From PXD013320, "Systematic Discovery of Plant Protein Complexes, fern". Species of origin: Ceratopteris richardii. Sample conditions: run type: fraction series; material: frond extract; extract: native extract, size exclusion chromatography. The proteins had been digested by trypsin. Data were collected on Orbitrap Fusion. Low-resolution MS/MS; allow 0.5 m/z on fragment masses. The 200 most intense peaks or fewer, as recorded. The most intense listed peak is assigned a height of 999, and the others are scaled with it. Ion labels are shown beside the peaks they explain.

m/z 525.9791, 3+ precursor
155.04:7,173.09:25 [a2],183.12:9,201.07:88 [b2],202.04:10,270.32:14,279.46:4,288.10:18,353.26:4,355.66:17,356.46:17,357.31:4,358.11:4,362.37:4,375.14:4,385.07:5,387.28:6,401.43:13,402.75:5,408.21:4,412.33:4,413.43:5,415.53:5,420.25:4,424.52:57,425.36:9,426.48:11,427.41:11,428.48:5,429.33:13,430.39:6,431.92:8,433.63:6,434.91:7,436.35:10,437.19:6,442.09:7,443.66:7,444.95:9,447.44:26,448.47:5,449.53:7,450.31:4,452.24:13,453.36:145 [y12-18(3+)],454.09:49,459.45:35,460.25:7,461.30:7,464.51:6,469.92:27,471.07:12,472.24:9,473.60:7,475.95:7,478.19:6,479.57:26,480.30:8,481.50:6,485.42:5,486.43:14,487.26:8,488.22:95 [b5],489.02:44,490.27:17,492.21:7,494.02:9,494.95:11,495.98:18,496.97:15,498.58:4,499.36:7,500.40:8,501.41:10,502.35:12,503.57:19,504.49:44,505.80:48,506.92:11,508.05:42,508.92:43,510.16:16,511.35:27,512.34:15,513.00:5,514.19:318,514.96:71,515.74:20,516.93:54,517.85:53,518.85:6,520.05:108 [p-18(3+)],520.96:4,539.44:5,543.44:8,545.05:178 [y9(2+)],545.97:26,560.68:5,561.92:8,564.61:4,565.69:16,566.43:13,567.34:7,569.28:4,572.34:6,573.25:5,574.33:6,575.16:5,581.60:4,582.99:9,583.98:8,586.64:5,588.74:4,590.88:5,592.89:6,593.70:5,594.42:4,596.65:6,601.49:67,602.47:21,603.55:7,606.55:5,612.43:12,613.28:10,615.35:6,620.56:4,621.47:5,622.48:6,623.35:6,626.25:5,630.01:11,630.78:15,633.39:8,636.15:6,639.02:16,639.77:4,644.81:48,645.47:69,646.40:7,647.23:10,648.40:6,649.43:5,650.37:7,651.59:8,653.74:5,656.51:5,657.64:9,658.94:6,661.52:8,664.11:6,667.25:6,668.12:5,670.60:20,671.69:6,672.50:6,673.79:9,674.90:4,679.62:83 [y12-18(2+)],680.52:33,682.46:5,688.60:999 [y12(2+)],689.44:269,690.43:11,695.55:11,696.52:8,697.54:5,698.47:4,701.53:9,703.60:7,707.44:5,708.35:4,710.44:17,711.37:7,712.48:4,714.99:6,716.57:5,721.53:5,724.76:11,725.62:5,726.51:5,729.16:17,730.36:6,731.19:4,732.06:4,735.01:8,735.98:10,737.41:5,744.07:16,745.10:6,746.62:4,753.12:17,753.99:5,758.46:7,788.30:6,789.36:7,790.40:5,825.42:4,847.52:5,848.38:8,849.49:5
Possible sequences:
1. AESSLLQHPLLVLR [very high, 99%]
PTMs: none
Chemical formula: C71H122N20O20
Calculated mass: 1574.9144 Da
Error: +0.7 ppm
Neutral mass: 1574.915 Da
Residues whose order the peaks leave open: A1-E2, S3-L5, L6-R14